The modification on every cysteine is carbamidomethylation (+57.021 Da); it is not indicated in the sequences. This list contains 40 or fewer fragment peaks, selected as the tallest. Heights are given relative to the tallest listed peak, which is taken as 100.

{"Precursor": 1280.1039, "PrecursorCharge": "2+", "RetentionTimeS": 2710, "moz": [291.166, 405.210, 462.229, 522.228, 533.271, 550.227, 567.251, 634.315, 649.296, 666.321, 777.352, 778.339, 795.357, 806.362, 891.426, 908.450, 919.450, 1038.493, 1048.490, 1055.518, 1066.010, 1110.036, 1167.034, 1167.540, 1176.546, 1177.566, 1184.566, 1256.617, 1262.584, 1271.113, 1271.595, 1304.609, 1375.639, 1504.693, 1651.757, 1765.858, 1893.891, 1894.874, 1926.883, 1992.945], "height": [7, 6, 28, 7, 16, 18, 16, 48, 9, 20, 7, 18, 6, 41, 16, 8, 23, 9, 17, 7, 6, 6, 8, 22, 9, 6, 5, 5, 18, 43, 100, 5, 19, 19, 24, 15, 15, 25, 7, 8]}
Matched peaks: y3 (291.166), y4 (405.210), y5 (462.229), y6 (533.271), y7 (634.315), y9 (806.362), y10 (919.450), y11 (1048.490), y12 (1176.546), y13 (1304.609), y14 (1375.639), y15 (1504.693), y16 (1651.757), y18 (1893.891), y19 (1992.945), b5 (567.251), b6 (666.321), b7 (795.357), b8 (908.450), b9 (1055.518), b10 (1184.566), b5-NH3 (550.227), b6-NH3 (649.296), b7-H2O (777.352), b7-NH3 (778.339), b8-NH3 (891.426), b9-NH3 (1038.493), b10-NH3 (1167.540), prec-H2O++ (1271.113), prec-NH3++ (1271.595)
Suggested sequence: QVDSHVELFEAQQELGDTAGNSGK
Estimated confidence: 99%
Modified residues: none; Molecular formula: C107H167N31O42; Precursor error: +1.9 ppm; Explained intensity: 85%; Order taken from the database: Q1-H5, G16-D17, S22-K24

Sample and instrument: This sample is of Homo sapiens origin. The digesting enzyme was trypsin. Which fragmentation method? HCD.